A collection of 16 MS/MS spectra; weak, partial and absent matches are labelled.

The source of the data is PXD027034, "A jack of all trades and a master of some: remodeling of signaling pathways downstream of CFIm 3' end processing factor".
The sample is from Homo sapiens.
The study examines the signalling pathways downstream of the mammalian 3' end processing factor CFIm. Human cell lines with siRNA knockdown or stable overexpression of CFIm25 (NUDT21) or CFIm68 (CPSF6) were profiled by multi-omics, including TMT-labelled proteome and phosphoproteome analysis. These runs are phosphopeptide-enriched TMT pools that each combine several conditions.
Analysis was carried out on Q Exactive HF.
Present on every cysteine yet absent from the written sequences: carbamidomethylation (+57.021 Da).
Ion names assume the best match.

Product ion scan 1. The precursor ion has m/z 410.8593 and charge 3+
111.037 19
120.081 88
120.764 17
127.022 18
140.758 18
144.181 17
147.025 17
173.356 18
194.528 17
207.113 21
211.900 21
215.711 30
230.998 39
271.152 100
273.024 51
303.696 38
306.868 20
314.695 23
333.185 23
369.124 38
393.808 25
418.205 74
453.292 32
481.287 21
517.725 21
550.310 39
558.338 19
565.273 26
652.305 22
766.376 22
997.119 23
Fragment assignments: no assignments
Best match: none found

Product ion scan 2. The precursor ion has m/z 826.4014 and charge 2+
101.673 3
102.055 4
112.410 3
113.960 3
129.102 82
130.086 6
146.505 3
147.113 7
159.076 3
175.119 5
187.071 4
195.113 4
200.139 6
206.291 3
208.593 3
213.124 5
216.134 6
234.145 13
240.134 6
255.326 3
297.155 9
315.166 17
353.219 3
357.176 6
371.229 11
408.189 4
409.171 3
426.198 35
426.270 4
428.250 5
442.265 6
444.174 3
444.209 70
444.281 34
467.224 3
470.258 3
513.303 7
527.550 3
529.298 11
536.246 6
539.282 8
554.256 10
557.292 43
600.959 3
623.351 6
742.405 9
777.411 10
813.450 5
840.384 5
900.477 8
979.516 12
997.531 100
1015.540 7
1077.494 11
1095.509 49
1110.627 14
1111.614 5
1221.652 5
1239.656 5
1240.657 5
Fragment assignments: 997.531 is y10-H3PO4, 129.102 is y1-H2O, 444.209 is b4, 1095.509 is y10, 557.292 is b5, 426.198 is b4-H2O, 444.281 is y4, 315.166 is b3, 234.145 is y2, 371.229 is int. KEI, 1077.494 is y10-H2O, 529.298 is a5, 777.411 is parent-H3PO4^2, 742.405 is y7-H3PO4, 297.155 is b3-H2O, 539.282 is b5-H2O, 900.477 is y9-H3PO4, 147.113 is y1, 513.303 is y5-H3PO4, 200.139 is int. AK, 442.265 is int. AKEI, 216.134 is y2-H2O, 130.086 is y1-NH3, 357.176 is int. PSAT, 813.450 is y8-H3PO4, 1240.657 is y12-H3PO4+i, 1239.656 is y12-H3PO4, 840.384 is y7, 102.055 is immonium E, 426.270 is y4-H2O, 187.071 is b2, 353.219 is int. KEI-H2O, 159.076 is a2
Best match: DAKEIPSATQS[Phospho]PISK (prob. 0.95); alternatively DAKEIPSAT[Phospho]QSPISK (prob. 0.05)

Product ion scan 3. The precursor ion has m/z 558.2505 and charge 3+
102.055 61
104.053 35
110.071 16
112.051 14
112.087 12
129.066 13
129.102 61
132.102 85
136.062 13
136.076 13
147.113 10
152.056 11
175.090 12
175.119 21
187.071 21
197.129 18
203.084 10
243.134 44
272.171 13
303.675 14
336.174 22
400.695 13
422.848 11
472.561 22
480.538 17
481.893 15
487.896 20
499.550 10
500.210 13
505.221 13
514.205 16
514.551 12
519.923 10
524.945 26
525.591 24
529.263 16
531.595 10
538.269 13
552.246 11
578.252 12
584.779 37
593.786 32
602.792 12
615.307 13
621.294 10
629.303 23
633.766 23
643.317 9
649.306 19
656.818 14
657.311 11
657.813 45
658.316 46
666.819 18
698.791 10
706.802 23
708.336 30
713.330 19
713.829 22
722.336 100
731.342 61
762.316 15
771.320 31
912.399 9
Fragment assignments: 722.336 is b13-H3PO4^2, 132.102 is y1, 102.055 is immonium E, 658.316 is b12-H3PO4^2+i, 657.813 is b12-H3PO4^2, 243.134 is y2-H2O, 104.053 is immonium M, 593.786 is b10-H3PO4^2, 771.320 is b13^2, 525.591 is parent-H3PO4^3, 633.766 is b10-H2O^2, 706.802 is b12^2, 336.174 is b6-H3PO4^2, 187.071 is int. GE, 514.205 is b8^2, 529.263 is b9-H3PO4^2, 762.316 is b13-H2O^2, 400.695 is b7-H3PO4^2, 129.066 is int. AG, 578.252 is b9^2, 175.090 is a2, 112.087 is immonium R-NH3, 552.246 is parent-H2O^3, 203.084 is b2
Best match: MASRRS[Phospho]EEKEAGEI (prob. 0.70); alternatively MAS[Phospho]RRSEEKEAGEI (prob. 0.25)

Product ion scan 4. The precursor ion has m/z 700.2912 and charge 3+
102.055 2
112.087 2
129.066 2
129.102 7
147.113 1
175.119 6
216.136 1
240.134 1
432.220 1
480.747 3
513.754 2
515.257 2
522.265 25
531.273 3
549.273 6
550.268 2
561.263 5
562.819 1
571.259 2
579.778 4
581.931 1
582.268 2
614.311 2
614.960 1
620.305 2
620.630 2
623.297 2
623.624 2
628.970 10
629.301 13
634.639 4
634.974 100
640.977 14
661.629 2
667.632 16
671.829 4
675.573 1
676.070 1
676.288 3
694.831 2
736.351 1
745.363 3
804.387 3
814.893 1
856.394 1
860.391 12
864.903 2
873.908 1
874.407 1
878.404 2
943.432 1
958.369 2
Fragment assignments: 522.265 is y8-H3PO4^2, 667.632 is parent-H3PO4^3, 860.391 is b8-H3PO4, 175.119 is y1, 561.263 is y4, 579.778 is y9-H3PO4^2, 804.387 is y6, 480.747 is y7^2, 745.363 is b7-H3PO4, 676.288 is y5, 958.369 is b8, 571.259 is y8^2, 129.066 is b2, 102.055 is immonium E, 112.087 is immonium R-NH3, 515.257 is b5, 432.220 is y3
Best match: AGETRFT[Phospho]DT[Phospho]RKDEQER (prob. 0.70); alternatively AGET[Phospho]RFTDT[Phospho]RKDEQER (prob. 0.25)

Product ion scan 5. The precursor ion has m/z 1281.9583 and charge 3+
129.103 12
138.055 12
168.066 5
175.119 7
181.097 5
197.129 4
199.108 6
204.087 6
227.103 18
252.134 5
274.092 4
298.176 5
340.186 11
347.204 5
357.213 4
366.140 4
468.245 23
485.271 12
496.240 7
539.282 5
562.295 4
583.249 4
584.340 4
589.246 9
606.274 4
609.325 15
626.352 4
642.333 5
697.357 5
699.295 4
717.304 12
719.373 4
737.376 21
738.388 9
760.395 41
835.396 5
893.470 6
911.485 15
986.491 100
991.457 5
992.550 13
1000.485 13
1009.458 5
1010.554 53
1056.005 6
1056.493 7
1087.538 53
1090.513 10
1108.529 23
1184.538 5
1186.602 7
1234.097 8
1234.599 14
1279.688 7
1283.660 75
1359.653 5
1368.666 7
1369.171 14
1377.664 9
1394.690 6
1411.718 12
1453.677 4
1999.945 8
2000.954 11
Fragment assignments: no assignments
Best match: unidentified

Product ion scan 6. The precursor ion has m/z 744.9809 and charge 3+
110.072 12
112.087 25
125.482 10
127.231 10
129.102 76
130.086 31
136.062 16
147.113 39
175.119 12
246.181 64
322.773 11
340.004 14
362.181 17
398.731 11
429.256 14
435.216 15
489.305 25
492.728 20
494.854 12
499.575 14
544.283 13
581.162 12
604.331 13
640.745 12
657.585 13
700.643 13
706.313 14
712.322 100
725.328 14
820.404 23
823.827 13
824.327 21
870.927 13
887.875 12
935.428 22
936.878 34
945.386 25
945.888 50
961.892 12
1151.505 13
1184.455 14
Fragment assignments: 712.322 is parent-H3PO4^3, 129.102 is y1-H2O, 246.181 is y2, 945.888 is b17-H3PO4^2+i, 147.113 is y1, 130.086 is y1-NH3, 112.087 is immonium R-NH3, 489.305 is y4, 945.386 is b17-H3PO4^2, 820.404 is y7, 935.428 is y8, 824.327 is b15-H3PO4^2+i, 492.728 is b9-H3PO4^2, 435.216 is b8-H3PO4^2, 429.256 is b4, 823.827 is b15-H3PO4^2, 604.331 is y5, 1151.505 is y10, 887.875 is b16-H3PO4^2, 640.745 is b11-H2O^2
Best match: RSGKNS[Phospho]QEDSEDSEDKDVK (prob. 0.80); alternatively RS[Phospho]GKNSQEDSEDSEDKDVK (prob. 0.20)

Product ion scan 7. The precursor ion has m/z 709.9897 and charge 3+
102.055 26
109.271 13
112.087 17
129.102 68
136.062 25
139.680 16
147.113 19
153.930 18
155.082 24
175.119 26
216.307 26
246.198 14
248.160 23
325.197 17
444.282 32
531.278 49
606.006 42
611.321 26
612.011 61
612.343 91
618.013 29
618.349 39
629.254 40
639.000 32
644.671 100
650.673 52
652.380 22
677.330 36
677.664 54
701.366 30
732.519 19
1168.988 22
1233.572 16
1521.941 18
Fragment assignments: no assignments
Best match: unknown

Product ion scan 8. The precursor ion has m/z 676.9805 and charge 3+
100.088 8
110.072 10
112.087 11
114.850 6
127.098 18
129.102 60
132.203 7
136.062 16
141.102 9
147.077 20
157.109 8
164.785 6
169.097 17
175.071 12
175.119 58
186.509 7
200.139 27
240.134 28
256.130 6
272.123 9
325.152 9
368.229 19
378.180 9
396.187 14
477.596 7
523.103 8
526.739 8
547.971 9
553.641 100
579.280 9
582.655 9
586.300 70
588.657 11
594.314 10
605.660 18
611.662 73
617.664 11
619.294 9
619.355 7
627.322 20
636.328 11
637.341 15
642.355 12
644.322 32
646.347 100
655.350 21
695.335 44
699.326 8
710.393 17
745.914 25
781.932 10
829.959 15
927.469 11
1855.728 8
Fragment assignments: no assignments
Best match: unknown

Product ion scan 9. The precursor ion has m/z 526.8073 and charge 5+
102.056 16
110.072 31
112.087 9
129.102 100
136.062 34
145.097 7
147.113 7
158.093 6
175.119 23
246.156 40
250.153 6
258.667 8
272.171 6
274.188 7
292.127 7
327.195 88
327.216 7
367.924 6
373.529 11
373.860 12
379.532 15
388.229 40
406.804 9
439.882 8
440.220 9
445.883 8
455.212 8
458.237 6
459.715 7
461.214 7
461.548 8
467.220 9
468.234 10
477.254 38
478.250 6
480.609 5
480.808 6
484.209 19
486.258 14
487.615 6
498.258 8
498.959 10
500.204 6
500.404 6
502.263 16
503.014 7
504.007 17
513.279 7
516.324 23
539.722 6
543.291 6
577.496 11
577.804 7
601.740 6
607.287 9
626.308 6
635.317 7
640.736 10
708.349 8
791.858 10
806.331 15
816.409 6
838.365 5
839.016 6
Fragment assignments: 327.195 is y5^2, 388.229 is y3, 110.072 is immonium H, 175.119 is y1, 516.324 is y4, 102.056 is immonium E, 791.858 is y13-H3PO4^2, 440.220 is y7-H2O^2, 112.087 is immonium R-NH3, 258.667 is y4^2, 513.279 is y8^2, 274.188 is y2, 577.804 is y9^2, 635.317 is y10^2, 292.127 is b5^2, 626.308 is y10-H2O^2, 250.153 is y4-NH3^2, 158.093 is y1-NH3
Best match: KDDSHS[Phospho]AEDS[Phospho]EDEKEDHKNVR (prob. 0.70); alternatively KDDS[Phospho]HSAEDS[Phospho]EDEKEDHKNVR (prob. 0.25)

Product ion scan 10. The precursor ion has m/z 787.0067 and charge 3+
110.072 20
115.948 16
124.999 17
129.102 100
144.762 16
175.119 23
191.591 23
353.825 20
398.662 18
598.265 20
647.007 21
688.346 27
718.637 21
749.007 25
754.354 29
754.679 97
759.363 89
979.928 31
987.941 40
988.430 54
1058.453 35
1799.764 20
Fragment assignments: no assignments
Best match: no reliable match

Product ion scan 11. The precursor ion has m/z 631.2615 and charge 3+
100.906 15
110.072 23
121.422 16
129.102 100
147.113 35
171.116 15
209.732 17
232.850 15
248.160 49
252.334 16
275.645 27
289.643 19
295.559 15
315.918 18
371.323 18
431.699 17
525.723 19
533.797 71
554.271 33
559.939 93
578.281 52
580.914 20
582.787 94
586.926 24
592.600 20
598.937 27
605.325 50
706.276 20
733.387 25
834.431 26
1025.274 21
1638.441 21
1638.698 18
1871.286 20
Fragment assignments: no assignments
Best match: no confident match

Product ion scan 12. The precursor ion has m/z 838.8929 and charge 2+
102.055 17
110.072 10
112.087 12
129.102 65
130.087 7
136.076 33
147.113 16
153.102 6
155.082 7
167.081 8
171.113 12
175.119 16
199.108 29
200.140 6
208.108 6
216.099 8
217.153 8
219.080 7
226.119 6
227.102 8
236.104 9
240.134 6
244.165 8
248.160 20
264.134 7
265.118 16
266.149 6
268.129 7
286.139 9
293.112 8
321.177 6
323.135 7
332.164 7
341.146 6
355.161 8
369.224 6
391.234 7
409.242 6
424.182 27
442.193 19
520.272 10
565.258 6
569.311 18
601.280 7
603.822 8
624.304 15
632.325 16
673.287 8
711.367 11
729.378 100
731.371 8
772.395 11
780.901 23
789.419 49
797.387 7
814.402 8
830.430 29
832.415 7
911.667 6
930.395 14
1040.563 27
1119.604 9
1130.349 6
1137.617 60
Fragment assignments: 729.378 is y7, 129.102 is y1-H2O, 1137.617 is y11, 830.430 is y8, 199.108 is b2, 1040.563 is y10, 248.160 is y2, 442.193 is b5-H3PO4, 569.311 is y11^2, 102.055 is immonium E, 632.325 is y6, 147.113 is y1, 930.395 is b9-H2O, 171.113 is a2, 711.367 is y7-H2O, 1119.604 is y11-H2O, 286.139 is b3, 355.161 is b4-H2O, 603.822 is y12-H3PO4^2, 130.087 is y1-NH3, 268.129 is b3-H2O, 409.242 is int. PPIT, 266.149 is int. PPA
Best match: TPSSS[Phospho]PPITPPASETK (prob. 0.80); alternatively TPSS[Phospho]SPPITPPASETK (prob. 0.15)

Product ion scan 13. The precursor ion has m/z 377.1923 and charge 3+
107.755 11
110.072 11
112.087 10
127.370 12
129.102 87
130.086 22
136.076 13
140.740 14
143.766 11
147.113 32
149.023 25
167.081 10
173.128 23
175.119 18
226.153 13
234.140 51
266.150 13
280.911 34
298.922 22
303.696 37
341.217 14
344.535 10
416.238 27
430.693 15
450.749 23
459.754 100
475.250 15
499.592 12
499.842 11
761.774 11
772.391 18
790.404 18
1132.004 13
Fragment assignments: 459.754 is y9-H3PO4^2, 129.102 is y1-H2O, 234.140 is y2, 147.113 is y1, 416.238 is y8-H3PO4^2, 173.128 is a2, 130.086 is y1-NH3, 475.250 is y5-H3PO4, 344.535 is parent-H3PO4^3, 112.087 is immonium R-NH3
Best match: LSSLRAS[Phospho]TSK (prob. 0.50); alternatively LSS[Phospho]LRASTSK (prob. 0.30); alternatively LSSLRAST[Phospho]SK (prob. 0.15)

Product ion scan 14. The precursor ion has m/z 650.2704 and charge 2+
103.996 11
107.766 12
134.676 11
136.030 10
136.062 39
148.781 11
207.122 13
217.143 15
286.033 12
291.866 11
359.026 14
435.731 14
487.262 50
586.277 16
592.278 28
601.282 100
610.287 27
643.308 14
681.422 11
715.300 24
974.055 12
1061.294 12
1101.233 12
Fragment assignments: no assignments
Best match: no confident match

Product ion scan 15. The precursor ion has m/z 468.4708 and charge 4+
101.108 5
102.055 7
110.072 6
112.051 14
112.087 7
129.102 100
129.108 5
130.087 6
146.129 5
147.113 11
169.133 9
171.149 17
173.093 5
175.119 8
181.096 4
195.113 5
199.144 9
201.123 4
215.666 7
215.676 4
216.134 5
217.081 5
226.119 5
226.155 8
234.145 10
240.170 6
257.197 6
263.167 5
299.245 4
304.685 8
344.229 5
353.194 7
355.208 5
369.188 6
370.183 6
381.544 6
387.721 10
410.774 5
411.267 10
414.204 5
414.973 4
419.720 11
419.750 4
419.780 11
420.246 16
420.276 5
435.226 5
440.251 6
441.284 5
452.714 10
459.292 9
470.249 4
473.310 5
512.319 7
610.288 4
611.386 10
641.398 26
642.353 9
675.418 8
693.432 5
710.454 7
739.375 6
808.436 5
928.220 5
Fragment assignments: 129.102 is b2^2, 147.113 is y1, 234.145 is y2, 452.714 is y8-H3PO4^2, 459.292 is y4, 642.353 is y6-H3PO4, 102.055 is immonium E, 130.087 is y1-NH3, 440.251 is b4-NH3, 257.197 is b2, 240.170 is b2-NH3, 216.134 is y2-H2O, 344.229 is y3-H2O, 441.284 is y4-H2O, 101.108 is a1, 610.288 is y11-H3PO4^2
Best match: KKAEPSEVDM[Oxidation]NS[Phospho]PKSK (prob. 0.85)

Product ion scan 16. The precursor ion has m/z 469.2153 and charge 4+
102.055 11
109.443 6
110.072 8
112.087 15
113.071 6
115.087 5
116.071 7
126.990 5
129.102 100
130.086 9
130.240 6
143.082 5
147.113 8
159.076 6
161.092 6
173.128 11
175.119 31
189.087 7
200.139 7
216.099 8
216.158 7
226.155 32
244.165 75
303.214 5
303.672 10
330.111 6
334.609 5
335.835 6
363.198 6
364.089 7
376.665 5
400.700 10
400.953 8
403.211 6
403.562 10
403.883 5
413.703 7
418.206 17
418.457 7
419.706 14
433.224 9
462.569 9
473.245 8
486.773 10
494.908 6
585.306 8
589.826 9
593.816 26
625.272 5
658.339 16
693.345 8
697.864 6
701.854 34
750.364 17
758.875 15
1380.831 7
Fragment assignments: 701.854 is y12-H3PO4^2, 175.119 is y1, 593.816 is y10-H3PO4^2, 658.339 is y11-H3PO4^2, 758.875 is y13-H3PO4^2, 112.087 is immonium R-NH3, 102.055 is immonium E, 486.773 is y8-NH3^2, 216.158 is y3^2, 159.076 is b2, 303.214 is y2
Best match: ASTNSET[Phospho]NRGESEKKR (prob. 0.55); alternatively ASTNSETNRGES[Phospho]EKKR (prob. 0.40)